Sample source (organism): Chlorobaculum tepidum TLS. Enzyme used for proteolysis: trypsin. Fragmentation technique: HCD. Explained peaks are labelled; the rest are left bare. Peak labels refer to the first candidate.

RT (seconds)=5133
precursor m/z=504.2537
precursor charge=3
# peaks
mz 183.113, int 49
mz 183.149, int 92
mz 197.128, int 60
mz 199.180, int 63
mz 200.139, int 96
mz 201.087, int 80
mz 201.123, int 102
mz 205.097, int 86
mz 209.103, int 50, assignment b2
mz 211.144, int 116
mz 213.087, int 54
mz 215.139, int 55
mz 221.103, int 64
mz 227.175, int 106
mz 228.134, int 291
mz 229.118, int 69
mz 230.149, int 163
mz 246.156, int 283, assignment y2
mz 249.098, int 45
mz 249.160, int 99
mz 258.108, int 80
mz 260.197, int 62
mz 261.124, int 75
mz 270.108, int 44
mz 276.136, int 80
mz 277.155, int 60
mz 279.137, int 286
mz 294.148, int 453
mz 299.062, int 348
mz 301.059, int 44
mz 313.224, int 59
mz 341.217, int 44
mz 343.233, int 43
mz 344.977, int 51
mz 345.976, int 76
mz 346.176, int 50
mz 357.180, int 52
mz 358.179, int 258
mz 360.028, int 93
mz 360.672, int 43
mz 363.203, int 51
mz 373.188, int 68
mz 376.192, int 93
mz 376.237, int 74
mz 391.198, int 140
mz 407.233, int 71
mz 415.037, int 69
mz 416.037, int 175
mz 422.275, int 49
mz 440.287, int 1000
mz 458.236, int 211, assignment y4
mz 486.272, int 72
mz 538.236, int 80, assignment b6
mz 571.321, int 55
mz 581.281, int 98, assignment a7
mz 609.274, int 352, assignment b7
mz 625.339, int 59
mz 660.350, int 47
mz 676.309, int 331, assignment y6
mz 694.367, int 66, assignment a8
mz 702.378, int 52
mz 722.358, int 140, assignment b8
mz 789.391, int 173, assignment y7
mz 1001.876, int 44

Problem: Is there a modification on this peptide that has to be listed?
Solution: The answer is no.

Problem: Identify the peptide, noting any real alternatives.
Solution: HAANSGAIISMPDAR
Reliability: 99%

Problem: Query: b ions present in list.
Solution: b2, b6, b7 and b8.

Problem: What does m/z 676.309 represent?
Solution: Assignment for m/z 676.309: y6, i.e. the last 6 residues (SMPDAR), charge 1+.

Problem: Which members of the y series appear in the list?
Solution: y2, y4, y6 and y7.

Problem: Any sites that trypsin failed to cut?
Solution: There are none.